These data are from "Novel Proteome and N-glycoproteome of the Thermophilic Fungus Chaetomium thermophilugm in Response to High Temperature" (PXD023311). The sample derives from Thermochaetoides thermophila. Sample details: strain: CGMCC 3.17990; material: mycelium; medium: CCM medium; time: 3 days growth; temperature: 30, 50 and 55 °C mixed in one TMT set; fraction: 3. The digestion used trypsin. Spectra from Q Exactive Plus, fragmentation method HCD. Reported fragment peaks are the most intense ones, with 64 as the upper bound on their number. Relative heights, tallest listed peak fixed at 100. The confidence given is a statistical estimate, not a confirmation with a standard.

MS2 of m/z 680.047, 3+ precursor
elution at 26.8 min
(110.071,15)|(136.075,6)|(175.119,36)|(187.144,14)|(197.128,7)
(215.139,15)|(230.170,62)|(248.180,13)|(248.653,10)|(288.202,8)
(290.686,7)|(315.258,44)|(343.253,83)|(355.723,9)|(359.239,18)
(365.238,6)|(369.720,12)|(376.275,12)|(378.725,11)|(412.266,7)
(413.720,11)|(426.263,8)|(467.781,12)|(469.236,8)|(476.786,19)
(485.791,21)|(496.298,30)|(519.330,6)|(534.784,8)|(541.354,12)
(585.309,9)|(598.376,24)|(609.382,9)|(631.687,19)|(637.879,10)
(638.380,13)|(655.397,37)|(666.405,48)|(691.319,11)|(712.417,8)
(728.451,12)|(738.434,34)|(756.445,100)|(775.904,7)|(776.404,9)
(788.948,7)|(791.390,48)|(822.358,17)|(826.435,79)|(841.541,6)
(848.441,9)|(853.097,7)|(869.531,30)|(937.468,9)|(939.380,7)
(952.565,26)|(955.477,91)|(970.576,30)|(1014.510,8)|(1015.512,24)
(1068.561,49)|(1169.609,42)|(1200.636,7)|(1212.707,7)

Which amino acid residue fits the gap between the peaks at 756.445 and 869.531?
The spacing of 113.086 matches leucine or isoleucine (L/I), whose residue mass is 113.084.

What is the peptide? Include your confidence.
(tmt)-IPTGGTLTLEC(cam)GLHALR
Estimated confidence: 99%
Next best: none

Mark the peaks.
y1	175.119
y2	288.202
y3	359.239
y4	496.298
y4 2+	248.653
y5	609.382
y6	666.405
y7	826.435
y7 2+	413.720
y8	955.477
y9	1068.561
y9 2+	534.784
y10	1169.609
y10 2+	585.309
y16 2+	848.441
b1	343.253
b3	541.354
b4	598.376
b5	655.397
b6	756.445
b7	869.531
b8	970.576
b10	1212.707
y8-H2O	937.468
y8-H2O 2+	469.236
b6-H2O	738.434
b8-H2O	952.565
a1	315.258
a6	728.451
TL-CO internal	187.144
TL-H2O internal	197.128
TL internal	215.139
H immonium	110.071
cleaved tag	230.170

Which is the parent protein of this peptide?
Uncharacterized protein (CTHT_0039060, G0S3V9, Chaetomium thermophilum), residues 48 to 64.

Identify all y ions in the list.
y1, y2, y3, y4, y5, y6, y7, y8, y9, y10 and y16.

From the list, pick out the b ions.
b1, b3, b4, b5, b6, b7, b8 and b10.